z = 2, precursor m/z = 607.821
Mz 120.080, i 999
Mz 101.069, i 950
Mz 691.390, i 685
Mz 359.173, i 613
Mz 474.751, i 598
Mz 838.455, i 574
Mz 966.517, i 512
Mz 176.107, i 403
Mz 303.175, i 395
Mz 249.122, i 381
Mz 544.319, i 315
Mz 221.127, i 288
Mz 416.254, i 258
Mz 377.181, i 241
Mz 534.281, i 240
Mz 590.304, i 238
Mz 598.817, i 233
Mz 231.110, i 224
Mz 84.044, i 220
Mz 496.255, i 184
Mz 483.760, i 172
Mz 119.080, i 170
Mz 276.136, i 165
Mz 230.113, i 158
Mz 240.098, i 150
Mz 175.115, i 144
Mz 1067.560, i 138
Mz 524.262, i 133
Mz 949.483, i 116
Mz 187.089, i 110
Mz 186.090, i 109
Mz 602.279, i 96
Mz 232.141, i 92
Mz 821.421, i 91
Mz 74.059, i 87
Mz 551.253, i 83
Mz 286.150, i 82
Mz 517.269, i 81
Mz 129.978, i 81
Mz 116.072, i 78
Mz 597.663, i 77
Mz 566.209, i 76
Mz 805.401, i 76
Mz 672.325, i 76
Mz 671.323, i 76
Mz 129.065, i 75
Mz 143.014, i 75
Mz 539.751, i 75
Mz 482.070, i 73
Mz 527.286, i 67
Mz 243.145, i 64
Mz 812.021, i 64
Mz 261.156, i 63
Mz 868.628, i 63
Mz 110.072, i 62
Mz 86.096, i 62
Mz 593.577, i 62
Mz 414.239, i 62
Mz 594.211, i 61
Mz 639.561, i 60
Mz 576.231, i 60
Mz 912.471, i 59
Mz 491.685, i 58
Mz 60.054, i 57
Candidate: FTQFFQLQR
Posterior probability: 99%
Mods: none
Formula: C58H83N15O14
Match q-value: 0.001
Source protein: PHA granule-associated protein PhaP (phaP, I3R9Z2)
Position in protein: 8-16
Annotated peaks: imm. T = 74.059; imm. Q-NH3 = 84.044; imm. L/I = 86.096; imm. Q = 101.069; imm. F = 120.080; a2+ = 221.127; internal-TQ = 230.113; b2-H2O+ = 231.110; b2+ = 249.122; internal-QF = 276.136; y2-NH3+ = 286.150; y2+ = 303.175; b3-H2O+ = 359.173; b3+ = 377.181; y3+ = 416.254; y7++ = 483.760; y4-NH3+ = 527.286; y8++ = 534.281; y4+ = 544.319; p-H2O++ = 598.817; b5+ = 671.323; y5+ = 691.390; y6-NH3+ = 821.421; y6+ = 838.455; b7+ = 912.471; y7-NH3+ = 949.483; y7+ = 966.517; y8+ = 1067.560

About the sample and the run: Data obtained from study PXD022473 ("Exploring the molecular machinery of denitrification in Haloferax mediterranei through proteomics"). Species of origin: Haloferax mediterranei ATCC 33500. Recorded for this sample: strain: R-4 (ATCC 33500); material: membrane fraction (detergent micelles); genotype: wild type; treatment: anaerobic with 50 mM nitrate (denitrifying); time: 6 days anaerobic incubation; medium: 20% salt water with 0.5% yeast extract; extract: Triton X-100 solubilised membrane proteins; method: reversed-phase peptide LC, positive ESI QTOF, Auto MS/MS. Protease used: trypsin. Fragmented by CID.